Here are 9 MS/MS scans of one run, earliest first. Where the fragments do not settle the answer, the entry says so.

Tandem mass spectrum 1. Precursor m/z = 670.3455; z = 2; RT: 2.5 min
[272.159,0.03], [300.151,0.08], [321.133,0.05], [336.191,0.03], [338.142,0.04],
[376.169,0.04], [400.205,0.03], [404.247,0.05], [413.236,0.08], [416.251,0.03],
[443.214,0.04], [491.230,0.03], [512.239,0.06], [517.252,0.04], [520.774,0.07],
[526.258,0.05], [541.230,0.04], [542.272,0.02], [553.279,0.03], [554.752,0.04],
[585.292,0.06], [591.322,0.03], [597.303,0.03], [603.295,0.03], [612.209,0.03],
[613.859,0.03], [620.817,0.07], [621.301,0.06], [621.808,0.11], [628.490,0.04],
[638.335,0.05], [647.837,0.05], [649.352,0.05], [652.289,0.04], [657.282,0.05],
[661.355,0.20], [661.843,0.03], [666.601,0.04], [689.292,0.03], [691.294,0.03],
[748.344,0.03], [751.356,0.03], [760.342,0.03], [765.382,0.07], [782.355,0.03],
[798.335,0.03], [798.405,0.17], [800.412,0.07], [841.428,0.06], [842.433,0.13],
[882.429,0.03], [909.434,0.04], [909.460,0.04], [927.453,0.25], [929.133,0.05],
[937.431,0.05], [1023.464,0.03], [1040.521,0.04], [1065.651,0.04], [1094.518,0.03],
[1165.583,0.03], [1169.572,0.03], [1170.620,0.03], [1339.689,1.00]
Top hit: VAEIEHAE(+57.02)KEK (low); VAEIEH(+57.02)AEKEK (very low)
Too few site-determining ions to place the modification firmly.
Fragment annotation (best match):
- y3, 404.247
- y5, 661.355
- y6, 798.405
- y7, 927.453
- y8, 1040.521
- y8^2, 520.774
- y9, 1169.572
- y9^2, 585.292
- y10^2, 620.817
- b3, 300.151
- b4, 413.236
- b5, 542.272
- b10^2, 597.303
- y7-H2O, 909.434
- a3, 272.159
- precursor-NH3^2, 661.843
- internal-EHA, 338.142

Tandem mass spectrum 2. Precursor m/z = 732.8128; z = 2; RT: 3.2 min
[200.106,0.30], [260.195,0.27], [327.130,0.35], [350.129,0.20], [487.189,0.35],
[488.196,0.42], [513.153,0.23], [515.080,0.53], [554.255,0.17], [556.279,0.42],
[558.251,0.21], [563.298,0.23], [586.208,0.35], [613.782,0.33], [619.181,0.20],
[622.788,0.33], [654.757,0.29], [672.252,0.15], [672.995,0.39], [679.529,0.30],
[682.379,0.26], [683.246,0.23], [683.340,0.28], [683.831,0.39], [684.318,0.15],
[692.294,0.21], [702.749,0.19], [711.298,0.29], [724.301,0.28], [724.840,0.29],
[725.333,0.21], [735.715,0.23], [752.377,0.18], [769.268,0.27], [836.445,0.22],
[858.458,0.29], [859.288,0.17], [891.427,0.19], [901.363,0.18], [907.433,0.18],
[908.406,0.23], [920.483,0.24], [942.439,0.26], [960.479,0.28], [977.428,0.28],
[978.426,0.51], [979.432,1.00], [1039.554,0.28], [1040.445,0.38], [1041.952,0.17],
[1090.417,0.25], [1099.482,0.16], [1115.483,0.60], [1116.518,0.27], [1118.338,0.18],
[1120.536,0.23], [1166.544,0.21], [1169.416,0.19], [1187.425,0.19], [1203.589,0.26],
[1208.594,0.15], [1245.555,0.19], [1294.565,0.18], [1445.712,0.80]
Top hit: (+57.02)-YEHANDDDTSLK (very low)
Fragment annotation:
- y2, 260.195
- y5, 563.298
- y9, 978.426
- y10, 1115.483
- y10^2, 558.251
- b2, 350.129
- b3, 487.189
- b10-H2O, 1187.425
- precursor-NH3^2, 724.301

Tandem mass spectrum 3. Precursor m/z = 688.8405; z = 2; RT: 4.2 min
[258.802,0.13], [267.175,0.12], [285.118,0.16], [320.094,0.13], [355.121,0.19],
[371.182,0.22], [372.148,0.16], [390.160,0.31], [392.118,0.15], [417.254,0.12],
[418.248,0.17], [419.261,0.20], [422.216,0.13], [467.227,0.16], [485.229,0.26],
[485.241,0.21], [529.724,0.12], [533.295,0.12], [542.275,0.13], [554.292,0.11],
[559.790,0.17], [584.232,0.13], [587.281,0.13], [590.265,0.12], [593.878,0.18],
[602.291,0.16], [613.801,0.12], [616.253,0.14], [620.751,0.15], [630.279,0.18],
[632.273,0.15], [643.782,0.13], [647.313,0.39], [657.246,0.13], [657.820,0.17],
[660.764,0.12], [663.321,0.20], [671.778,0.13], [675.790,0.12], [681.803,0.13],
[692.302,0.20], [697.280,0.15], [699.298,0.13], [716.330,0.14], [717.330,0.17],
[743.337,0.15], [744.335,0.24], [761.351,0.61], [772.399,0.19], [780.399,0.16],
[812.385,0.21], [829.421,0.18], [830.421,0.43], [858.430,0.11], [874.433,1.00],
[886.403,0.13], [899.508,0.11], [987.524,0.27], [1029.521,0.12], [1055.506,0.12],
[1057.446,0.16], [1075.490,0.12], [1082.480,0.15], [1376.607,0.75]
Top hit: SSQSLLNSGNQKN (moderate)
Fragment annotation:
- y6, 647.313
- y7, 761.351
- y9, 987.524
- b4, 390.160
- b9, 874.433
- y6-NH3, 630.279
- y7-H2O, 743.337
- y7-NH3, 744.335
- b3-H2O, 285.118
- b4-H2O, 372.148
- b5-H2O, 485.241
- b12-H2O^2, 613.801

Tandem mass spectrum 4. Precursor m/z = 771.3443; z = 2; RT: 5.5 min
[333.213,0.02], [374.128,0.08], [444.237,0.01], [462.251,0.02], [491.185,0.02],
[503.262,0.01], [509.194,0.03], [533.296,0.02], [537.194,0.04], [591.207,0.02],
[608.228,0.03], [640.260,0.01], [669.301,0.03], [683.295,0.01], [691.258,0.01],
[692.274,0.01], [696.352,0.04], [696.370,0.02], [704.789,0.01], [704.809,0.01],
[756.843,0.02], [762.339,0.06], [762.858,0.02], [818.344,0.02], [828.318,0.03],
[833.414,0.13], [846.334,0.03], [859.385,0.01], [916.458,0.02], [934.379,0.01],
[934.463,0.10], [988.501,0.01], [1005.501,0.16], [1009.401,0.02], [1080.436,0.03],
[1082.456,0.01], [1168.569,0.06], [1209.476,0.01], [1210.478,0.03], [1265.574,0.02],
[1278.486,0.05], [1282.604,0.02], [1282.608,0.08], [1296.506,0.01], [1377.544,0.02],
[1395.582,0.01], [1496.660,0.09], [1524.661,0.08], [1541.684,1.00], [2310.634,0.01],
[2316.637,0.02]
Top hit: (+57.02)-SDNYATHYAESVK (low); SD(+57.02)NYATHYAESVK (very low)
Too few site-determining ions to place the modification firmly.
Fragment annotation (best match):
- y3, 333.213
- y4, 462.251
- y5, 533.296
- y6, 696.352
- y7, 833.414
- y8, 934.463
- y9, 1005.501
- y9^2, 503.262
- y10, 1168.569
- y11, 1282.608
- b3, 374.128
- b4, 537.194
- b5, 608.228
- b7, 846.334
- b8, 1009.401
- b9, 1080.436
- b10, 1209.476
- b11, 1296.506
- b12, 1395.582
- y4-H2O, 444.237
- y8-H2O, 916.458
- y11-NH3, 1265.574
- b5-NH3, 591.207
- b6-H2O, 691.258
- b7-H2O, 828.318
- b11-H2O, 1278.486
- a7, 818.344
- precursor-H2O^2, 762.339
- precursor, 1541.684

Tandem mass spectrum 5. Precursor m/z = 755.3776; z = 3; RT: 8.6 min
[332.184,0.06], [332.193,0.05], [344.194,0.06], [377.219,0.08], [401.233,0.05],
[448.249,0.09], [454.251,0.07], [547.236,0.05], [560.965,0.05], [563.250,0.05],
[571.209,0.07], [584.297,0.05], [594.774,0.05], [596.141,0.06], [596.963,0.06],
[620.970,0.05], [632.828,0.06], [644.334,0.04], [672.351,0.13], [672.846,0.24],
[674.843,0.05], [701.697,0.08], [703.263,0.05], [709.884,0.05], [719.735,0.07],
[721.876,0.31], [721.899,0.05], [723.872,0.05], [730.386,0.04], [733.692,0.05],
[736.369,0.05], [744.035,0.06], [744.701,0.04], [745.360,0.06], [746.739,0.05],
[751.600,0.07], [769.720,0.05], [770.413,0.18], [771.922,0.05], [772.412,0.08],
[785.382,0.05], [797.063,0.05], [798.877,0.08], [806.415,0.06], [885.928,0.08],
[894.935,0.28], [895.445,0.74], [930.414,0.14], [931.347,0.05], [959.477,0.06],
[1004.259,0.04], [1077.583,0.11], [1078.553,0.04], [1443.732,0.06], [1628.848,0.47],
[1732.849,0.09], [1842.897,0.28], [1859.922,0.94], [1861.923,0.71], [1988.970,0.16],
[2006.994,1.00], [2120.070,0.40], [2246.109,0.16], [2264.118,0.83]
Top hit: GSLFAC(+57.02)SVVHEGLHNH(+57.02)LTTK (very low)
Fragment annotation:
- y6, 770.413
- y9, 1077.583
- y11^2, 672.351
- y12^2, 721.876
- y14, 1628.848
- y15^2, 894.935
- y16, 1859.922
- y17, 2006.994
- y18, 2120.070
- y19^3, 736.369
- y3-NH3, 332.184
- y14-NH3^2, 806.415
- y15-H2O^2, 885.928
- y16-NH3, 1842.897
- y17-H2O, 1988.970
- precursor, 2264.118

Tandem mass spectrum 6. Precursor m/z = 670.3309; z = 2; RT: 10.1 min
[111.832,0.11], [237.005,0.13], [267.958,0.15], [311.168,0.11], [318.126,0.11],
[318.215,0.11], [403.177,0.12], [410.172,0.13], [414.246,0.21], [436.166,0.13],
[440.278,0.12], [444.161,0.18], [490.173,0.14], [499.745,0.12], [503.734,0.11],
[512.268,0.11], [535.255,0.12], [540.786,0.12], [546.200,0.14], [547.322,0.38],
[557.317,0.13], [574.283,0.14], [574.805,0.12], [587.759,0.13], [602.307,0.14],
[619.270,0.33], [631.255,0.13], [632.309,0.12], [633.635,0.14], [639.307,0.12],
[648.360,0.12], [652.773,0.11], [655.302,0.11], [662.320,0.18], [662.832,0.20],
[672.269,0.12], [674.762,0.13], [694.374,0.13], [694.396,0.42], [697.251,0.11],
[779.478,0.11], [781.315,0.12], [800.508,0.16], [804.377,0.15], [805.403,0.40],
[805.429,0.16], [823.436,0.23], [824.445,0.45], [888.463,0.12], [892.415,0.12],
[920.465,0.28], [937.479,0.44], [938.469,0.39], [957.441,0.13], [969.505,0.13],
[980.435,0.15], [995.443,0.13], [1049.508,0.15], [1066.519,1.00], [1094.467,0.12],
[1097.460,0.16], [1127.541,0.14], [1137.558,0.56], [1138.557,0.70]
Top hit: TTAENEFVM(+57.02)LK (moderate)
Fragment annotation:
- y4, 547.322
- y5, 694.396
- y6, 823.436
- y7, 937.479
- y8, 1066.519
- y9, 1137.558
- b4, 403.177
- b8, 892.415
- y6-H2O, 805.429
- y7-NH3, 920.465
- y8-NH3, 1049.508
- y9 13C, 1138.557

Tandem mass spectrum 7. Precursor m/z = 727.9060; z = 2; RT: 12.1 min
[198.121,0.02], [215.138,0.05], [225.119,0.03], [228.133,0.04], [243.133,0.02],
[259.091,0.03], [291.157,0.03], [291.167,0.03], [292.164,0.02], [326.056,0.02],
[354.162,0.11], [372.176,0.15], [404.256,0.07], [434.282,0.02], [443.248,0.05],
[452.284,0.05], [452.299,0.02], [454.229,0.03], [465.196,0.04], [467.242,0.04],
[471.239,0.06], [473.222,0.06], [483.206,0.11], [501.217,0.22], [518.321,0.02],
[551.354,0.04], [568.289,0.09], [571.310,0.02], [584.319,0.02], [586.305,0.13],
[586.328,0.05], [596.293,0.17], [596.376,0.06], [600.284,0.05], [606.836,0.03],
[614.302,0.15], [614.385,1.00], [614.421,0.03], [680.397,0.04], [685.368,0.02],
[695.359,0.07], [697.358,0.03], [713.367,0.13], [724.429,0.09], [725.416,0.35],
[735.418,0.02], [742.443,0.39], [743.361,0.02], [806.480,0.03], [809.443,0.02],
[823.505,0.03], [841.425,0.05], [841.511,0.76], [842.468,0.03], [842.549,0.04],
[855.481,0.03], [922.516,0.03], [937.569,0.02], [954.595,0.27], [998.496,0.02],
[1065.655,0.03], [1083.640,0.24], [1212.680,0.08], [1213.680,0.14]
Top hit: EIEELKELLPEI (very low)
Fragment annotation:
- y7, 841.511
- y8, 954.595
- y9, 1083.640
- y10, 1212.680
- y10^2, 606.836
- b2, 243.133
- b3, 372.176
- b4, 501.217
- b5, 614.302
- y7-H2O, 823.505
- y8-NH3, 937.569
- b2-H2O, 225.119
- b3-H2O, 354.162
- b4-H2O, 483.206
- b5-H2O, 596.293
- a2, 215.138
- a4, 473.222
- a5, 586.305

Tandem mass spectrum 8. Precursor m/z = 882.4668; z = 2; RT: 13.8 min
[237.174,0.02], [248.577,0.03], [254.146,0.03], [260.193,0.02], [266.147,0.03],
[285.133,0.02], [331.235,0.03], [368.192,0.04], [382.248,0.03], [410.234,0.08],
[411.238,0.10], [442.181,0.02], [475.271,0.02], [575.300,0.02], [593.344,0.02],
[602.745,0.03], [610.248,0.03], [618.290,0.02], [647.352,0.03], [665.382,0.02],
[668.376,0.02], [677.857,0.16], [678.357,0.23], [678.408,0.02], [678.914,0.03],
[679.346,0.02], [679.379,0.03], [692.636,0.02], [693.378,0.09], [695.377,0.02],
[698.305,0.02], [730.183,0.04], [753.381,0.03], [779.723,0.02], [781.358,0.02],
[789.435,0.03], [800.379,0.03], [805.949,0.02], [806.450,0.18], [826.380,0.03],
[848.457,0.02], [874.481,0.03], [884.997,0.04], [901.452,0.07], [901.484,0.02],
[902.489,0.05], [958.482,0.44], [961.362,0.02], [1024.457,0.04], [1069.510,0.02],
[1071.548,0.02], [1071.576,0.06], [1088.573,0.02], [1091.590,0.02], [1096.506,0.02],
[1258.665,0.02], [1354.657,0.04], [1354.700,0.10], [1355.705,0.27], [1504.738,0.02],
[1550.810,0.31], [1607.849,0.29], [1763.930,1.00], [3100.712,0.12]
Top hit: (+57.02)-VGPVPWLGPQTDEAIK (moderate)
Fragment annotation:
- y2, 260.193
- y3, 331.235
- y5, 575.300
- y8, 901.452
- y9, 958.482
- y10, 1071.576
- y12, 1354.700
- y12^2, 677.857
- y14, 1550.810
- y15, 1607.849
- b4, 410.234
- b6, 693.378
- b7, 806.450
- b10, 1088.573
- b14, 1504.738
- precursor, 1763.930
- internal-PVPWL, 593.344
- y12^2 13C, 678.357

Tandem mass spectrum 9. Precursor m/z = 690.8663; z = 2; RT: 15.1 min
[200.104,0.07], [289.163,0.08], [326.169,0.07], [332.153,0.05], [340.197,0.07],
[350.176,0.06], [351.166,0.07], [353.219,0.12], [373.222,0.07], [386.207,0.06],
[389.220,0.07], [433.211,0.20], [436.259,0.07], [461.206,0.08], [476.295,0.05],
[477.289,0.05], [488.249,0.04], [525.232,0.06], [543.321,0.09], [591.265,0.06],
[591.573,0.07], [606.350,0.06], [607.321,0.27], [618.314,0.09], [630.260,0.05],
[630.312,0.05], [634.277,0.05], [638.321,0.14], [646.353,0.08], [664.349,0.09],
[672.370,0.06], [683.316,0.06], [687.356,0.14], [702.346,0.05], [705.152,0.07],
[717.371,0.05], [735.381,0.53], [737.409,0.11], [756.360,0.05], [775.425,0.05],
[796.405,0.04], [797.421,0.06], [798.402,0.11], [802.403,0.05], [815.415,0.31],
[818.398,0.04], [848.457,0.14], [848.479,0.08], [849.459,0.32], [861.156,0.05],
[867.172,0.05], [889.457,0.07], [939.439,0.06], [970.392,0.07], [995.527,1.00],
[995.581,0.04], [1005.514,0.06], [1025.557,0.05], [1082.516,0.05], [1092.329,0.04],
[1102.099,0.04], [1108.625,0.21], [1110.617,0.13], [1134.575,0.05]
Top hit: (+57.02)-NTLFLQMTSLR (moderate)
Fragment annotation:
- y5, 607.321
- y6, 735.381
- y7, 848.457
- y8, 995.527
- y9, 1108.625
- b3, 386.207
- b5, 646.353
- y6-H2O, 717.371
- internal-FLQ, 389.220
- internal-MTSL, 433.211

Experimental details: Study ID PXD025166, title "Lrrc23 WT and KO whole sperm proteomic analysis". The sample under study is from Mus musculus. The peptides result from digestion with trypsin. The data come from timsTOF Pro.